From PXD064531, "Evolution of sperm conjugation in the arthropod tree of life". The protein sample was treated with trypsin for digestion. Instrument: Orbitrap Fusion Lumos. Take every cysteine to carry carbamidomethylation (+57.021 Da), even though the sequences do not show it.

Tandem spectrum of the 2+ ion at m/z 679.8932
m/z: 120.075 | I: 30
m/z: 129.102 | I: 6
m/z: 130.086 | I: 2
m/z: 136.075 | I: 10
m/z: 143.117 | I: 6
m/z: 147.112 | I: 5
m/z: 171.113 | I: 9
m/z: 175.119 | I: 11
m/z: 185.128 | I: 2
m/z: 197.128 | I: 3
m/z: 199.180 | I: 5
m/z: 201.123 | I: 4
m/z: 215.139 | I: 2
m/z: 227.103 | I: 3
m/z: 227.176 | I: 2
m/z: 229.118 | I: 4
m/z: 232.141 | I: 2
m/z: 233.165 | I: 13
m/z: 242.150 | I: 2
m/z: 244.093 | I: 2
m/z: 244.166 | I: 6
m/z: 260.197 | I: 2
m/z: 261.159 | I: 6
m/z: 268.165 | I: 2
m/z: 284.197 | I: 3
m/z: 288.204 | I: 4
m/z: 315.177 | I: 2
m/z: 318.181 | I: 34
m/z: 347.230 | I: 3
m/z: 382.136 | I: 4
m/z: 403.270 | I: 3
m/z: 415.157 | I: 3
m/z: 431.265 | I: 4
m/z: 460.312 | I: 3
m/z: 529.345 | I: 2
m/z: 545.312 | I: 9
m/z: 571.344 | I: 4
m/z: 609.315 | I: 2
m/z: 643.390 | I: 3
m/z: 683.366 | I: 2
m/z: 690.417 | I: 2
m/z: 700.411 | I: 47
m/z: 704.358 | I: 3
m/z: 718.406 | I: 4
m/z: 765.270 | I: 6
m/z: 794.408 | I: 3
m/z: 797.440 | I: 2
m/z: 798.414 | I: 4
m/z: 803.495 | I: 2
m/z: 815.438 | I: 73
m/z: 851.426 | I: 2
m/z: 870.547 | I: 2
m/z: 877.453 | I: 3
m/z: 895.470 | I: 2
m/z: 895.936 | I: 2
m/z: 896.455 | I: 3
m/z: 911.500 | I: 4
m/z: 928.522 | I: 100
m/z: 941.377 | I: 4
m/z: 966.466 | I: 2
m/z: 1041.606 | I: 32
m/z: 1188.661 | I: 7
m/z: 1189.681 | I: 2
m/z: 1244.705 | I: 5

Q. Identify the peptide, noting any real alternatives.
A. GLFIIDGNQILR
Chance of being right: 99%
Other candidates: none close

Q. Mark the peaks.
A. y1 = 175.12; y2 = 288.20; y4 = 529.35; y5 = 643.39; y6 = 700.41; y7 = 815.44; y8 = 928.52; y9 = 1041.61; b2 = 171.11; b3 = 318.18; b4 = 431.27; y7-17 = 798.41; y8-17 = 911.50; a2 = 143.12; a4 = 403.27; internal II-28 = 199.18; internal ID-28 = 201.12; internal II = 227.18; internal ID = 229.12; internal LF-28 = 233.17; internal QI = 242.15; internal LF = 261.16; internal DGNQ = 415.16

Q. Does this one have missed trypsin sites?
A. None.

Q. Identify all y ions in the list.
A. y1, y2, y4, y5, y6, y7, y8 and y9.

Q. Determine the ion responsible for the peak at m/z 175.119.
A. The ion at m/z 175.119 is y1, corresponding to the last residue (R), charge 1+.